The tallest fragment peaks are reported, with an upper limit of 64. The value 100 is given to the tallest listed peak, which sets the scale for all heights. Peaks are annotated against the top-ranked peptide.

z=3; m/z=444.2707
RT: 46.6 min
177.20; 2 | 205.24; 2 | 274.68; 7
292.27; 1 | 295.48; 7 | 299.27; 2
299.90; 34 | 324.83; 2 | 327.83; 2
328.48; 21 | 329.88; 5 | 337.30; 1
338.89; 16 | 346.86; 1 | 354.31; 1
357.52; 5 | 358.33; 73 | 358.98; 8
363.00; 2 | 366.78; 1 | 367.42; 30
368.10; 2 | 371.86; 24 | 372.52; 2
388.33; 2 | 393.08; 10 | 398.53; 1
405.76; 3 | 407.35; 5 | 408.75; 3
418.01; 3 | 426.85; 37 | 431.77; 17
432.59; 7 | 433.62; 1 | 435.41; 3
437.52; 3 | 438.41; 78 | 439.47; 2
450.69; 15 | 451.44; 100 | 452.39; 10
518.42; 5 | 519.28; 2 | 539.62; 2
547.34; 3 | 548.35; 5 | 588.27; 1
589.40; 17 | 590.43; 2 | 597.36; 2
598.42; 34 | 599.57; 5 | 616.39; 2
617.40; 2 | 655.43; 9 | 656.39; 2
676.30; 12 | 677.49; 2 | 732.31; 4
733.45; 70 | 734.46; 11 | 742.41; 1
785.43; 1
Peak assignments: 451.44 -> y1, 598.42 -> y2, 299.90 -> y2++, 655.43 -> y3, 328.48 -> y3++, 371.86 -> y4++, 407.35 -> y5++, 518.42 -> b3, 589.40 -> b4, 676.30 -> b5, 338.89 -> b5++, 733.45 -> b6, 367.42 -> b6++, 329.88 -> b5-H2O++, 358.33 -> b6-H2O++, 431.77 -> b7-H2O++, 438.41 -> precursor-H2O+++, 452.39 -> y1 isotope, 519.28 -> b3 isotope, 590.43 -> b4 isotope, 599.57 -> y2 isotope, 656.39 -> y3 isotope, 677.49 -> b5 isotope, 734.46 -> b6 isotope
Assignment: [+304.2071]-GGVASGFK[+304.2071] (firm, 98%)
Elemental formula: C48[13C]14H101N11[15N]4O16
Cleavages seen: 5 of 7
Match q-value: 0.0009
Measured neutral mass: 1329.790 Da

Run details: The sample derives from Homo sapiens. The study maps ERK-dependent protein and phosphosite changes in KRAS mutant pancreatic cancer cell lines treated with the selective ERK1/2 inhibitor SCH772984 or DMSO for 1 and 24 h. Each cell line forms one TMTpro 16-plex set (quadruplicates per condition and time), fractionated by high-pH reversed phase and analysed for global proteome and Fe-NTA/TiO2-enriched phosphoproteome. Enzyme used for proteolysis: trypsin. The spectra come from Orbitrap Fusion Lumos, and fragmentation was by CID. Fragment masses are of low resolution, good to about 0.5 m/z.